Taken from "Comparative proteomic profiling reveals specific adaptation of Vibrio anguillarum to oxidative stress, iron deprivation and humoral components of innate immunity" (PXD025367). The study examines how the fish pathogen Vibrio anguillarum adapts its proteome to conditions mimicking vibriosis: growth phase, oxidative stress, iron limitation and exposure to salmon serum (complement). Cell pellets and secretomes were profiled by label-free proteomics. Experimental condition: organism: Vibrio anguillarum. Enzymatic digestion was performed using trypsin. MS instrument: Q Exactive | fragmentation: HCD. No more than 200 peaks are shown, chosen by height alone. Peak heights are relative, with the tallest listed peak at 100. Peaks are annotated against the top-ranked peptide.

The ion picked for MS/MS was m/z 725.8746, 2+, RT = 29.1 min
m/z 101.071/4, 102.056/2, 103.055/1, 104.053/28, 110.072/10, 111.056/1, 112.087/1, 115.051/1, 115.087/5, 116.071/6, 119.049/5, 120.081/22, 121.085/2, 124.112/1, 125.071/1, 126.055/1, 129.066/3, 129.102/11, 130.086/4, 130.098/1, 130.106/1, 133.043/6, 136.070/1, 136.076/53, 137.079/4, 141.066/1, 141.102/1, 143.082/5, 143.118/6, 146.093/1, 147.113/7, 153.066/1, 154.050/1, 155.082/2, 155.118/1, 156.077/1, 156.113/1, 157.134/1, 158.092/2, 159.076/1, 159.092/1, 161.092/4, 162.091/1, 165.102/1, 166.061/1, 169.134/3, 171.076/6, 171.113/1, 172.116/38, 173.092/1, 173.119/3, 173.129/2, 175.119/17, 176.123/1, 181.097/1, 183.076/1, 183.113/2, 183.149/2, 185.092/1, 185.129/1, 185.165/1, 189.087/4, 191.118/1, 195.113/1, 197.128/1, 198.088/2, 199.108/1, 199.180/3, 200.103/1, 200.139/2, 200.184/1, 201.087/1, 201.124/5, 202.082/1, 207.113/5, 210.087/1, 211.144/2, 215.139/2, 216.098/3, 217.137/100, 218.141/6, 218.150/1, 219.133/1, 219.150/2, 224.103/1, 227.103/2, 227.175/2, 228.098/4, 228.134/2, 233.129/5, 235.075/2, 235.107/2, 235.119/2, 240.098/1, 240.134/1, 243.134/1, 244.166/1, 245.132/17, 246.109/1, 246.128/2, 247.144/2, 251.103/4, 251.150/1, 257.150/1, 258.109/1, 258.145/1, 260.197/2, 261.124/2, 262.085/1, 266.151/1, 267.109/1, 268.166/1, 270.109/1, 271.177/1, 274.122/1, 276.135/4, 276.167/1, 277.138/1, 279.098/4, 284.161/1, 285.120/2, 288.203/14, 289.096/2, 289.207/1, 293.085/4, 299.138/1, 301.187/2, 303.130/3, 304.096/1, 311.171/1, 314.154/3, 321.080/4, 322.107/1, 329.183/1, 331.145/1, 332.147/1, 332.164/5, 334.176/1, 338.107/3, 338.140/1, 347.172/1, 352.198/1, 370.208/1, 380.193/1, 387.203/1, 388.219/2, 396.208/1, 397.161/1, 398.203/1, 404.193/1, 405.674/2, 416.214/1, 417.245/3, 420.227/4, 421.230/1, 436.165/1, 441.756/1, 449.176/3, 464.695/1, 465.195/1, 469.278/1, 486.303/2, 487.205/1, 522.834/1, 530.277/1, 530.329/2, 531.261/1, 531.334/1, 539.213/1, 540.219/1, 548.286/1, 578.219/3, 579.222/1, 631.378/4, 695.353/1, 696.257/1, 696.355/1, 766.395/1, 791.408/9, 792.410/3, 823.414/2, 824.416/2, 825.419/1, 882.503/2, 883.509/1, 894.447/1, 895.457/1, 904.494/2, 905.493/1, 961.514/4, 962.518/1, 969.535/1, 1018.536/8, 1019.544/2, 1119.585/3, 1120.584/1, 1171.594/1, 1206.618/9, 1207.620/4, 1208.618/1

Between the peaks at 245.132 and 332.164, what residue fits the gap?
gap=87.032; residue=serine (S); residue mass=87.032

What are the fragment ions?
imm(E) at 102.056, imm(M) at 104.053, imm(R-NH3) at 112.087, internal-GG at 115.051, imm(C(cam)) at 133.043, internal-TG-H2O at 141.066, internal-GI-CO at 143.118, y(1)-NH3 at 158.092, internal-TG at 159.076, internal-ST-CO at 161.092, internal-ST-H2O at 171.076, internal-GI at 171.113, internal-IS-CO at 173.129, y(1) at 175.119, y(1) isotope at 176.123, internal-IS-H2O at 183.113, internal-ST at 189.087, internal-TL-H2O at 197.128, internal-TGG-H2O at 198.088, internal-IS at 201.124, internal-TL at 215.139, internal-TGG at 216.098, a(2) at 217.137, a(2) isotope at 218.141, internal-STG-H2O at 228.098, internal-GGI at 228.134, internal-LE at 243.134, b(2) at 245.132, internal-STG at 246.109, internal-IC[Carbamidomethyl]-CO at 246.128, internal-C[Carbamidomethyl]T at 262.085, y(2)-NH3 at 271.177, internal-IC[Carbamidomethyl] at 274.122, y(2) at 288.203, y(2) isotope at 289.207, internal-STGG at 303.130, b(3)-H2O at 314.154, internal-TGGI at 329.183, internal-GIC[Carbamidomethyl] at 331.145, b(3) at 332.164, y(6)-H2O^2+ at 387.203, y(6)^2+ at 396.208, y(3) at 417.245, y(4) at 530.329, y(4) isotope at 531.334, y(5) at 631.378, y(6) at 791.408, y(6) isotope at 792.410, y(7) at 904.494, y(7) isotope at 905.493, y(8) at 961.514, y(8) isotope at 962.518, y(9) at 1018.536, y(9) isotope at 1019.544, y(10) at 1119.585, y(10) isotope at 1120.584, y(11) at 1206.618, y(11) isotope at 1207.620, y(11) 2nd isotope at 1208.618

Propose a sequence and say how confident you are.
MISTGGIC[Carbamidomethyl]TLEIR
Probability correct: 99%
Competing matches: nothing close